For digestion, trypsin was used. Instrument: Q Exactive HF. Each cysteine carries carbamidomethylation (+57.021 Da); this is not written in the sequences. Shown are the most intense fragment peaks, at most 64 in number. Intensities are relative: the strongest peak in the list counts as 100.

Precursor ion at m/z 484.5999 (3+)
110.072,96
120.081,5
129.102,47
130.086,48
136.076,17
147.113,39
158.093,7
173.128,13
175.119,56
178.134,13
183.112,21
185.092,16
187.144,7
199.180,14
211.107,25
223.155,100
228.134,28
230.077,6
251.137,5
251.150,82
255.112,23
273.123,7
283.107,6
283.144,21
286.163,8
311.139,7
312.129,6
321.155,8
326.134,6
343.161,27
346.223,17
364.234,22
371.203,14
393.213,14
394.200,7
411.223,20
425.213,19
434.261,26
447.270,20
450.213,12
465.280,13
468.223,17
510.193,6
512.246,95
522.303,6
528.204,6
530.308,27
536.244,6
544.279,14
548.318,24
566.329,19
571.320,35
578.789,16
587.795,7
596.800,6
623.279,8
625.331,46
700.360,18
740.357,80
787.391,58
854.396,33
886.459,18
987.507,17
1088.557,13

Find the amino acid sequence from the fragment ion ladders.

From precursor m/z 484.5999 and charge 3+, the neutral mass comes to 1450.778 Da.

y series, read from the C-terminus, beginning at water plus a proton (19.018):
y1 147.113: +128.095 = K
y 434.261: +287.148 = a gap that could be M + R
y 571.320: +137.059 = H
y 700.360: +129.040 = E
y 787.391: +87.031 = S
y 886.459: +99.068 = V
y 987.507: +101.048 = T
y 1088.557: +101.050 = T
Difference between MH+ and the last y ion: 363.23 = an unresolved gap

We read the b series from the N-terminus, starting from a proton (1.007):
b2 251.150: +250.143 = a gap that could be H + L/I
b3 364.234: +113.084 = L/I
b4 465.280: +101.046 = T
b5 566.329: +101.049 = T

These singly charged ions give only part of the sequence: {250.143}LTTVSEH{287.148}K. Any L could be I.

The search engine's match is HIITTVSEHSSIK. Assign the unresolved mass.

HI accounts for the 250.143 gap (calc. 250.143).
SSI accounts for the 287.148 gap (calc. 287.148).
The whole peptide comes to 1450.778 Da, against 1450.778 measured.

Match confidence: firm
Peak labels: 110.072 immonium H; 129.102 y1-H2O; 130.086 y1-NH3; 147.113 y1; 223.155 a2; 251.150 b2; 286.163 y5++; 312.129 internal-HSS; 346.223 b3-H2O; 364.234 b3; 394.200 y7++; 434.261 y4; 447.270 b4-H2O; 465.280 b4; 544.279 b10-H2O++; 548.318 b5-H2O; 566.329 b5; 571.320 y5; 587.795 b11-H2O++; 596.800 b11++; 700.360 y6; 787.391 y7; 886.459 y8; 987.507 y9; 1088.557 y10
Likely co-fragmented peptide: LNDISYSR (2+), giving 175.119 y1; 228.134 b2; 343.161 b3; 425.213 y3; 512.246 y4; 625.331 y5; 740.357 y6; 854.396 y7